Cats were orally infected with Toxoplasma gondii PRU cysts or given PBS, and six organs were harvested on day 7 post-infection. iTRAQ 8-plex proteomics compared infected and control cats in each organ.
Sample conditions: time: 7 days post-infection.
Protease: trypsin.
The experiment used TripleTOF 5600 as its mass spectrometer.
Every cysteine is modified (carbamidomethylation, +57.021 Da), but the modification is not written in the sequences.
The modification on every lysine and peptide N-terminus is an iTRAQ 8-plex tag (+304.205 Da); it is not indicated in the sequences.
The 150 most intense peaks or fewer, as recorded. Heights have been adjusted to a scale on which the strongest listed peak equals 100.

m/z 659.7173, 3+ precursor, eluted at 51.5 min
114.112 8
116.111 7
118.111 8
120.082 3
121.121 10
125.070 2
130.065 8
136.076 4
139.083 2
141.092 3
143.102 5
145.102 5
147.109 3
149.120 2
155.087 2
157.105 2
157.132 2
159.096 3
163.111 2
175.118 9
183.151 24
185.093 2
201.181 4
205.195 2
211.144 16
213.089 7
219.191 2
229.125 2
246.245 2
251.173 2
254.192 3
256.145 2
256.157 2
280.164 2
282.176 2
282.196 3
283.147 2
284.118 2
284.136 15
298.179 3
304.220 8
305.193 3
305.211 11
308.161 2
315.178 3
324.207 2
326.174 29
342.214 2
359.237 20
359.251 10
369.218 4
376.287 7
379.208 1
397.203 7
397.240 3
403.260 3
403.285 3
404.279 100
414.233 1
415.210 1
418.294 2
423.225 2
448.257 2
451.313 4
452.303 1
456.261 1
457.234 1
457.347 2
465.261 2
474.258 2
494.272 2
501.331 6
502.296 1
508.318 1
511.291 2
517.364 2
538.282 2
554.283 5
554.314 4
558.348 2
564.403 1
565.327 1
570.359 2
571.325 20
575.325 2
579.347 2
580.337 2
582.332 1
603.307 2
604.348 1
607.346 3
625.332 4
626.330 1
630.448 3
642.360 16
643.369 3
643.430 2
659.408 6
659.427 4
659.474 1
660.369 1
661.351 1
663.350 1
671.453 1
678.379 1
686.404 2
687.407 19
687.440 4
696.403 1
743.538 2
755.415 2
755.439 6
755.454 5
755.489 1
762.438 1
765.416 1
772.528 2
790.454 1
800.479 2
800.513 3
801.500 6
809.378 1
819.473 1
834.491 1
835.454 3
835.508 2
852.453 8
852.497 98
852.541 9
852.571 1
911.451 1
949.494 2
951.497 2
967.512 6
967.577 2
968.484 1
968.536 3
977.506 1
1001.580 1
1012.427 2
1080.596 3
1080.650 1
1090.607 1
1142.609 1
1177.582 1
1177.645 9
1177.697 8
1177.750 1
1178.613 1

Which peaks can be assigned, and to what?
y1 at 175.12; y3 at 359.24; y4 at 474.26; y5 at 571.33; y6 at 642.36; y7 at 755.44; y8 at 852.50; y9 at 967.51; y10 at 1080.60; y11 at 1177.65; b1 at 404.28; b2 at 501.33; b3 at 687.41; b4 at 800.48; y2-NH3 at 229.13; y3-NH3 at 342.21; y4-H2O at 456.26; y4-NH3 at 457.23; y5-NH3 at 554.28; y6-NH3 at 625.33; y7-H2O++ at 369.22; y8-H2O at 834.49; y8-NH3 at 835.45; y9-H2O at 949.49; y11-H2O++ at 580.34; a1 at 376.29; internal IP at 211.14; internal PW-CO at 256.15; internal PW at 284.14; internal DPLA at 397.20; internal PWIP at 494.27; internal PLDPLA at 607.35; whole tag at 305.21; reporter at 114.11; reporter at 116.11; reporter at 118.11; reporter at 121.12; y6-NH3 isotope at 626.33; y6 isotope at 643.37

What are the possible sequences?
{"VPWIPLDPLAPDLAR": 0.99}

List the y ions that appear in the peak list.
y1, y3, y4, y5, y6, y7, y8, y9, y10 and y11.

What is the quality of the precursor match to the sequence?
A theoretical m/z of 659.7207 puts the error at -5.1 ppm.

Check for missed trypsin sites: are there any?
There are none.

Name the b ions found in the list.
b1, b2, b3 and b4.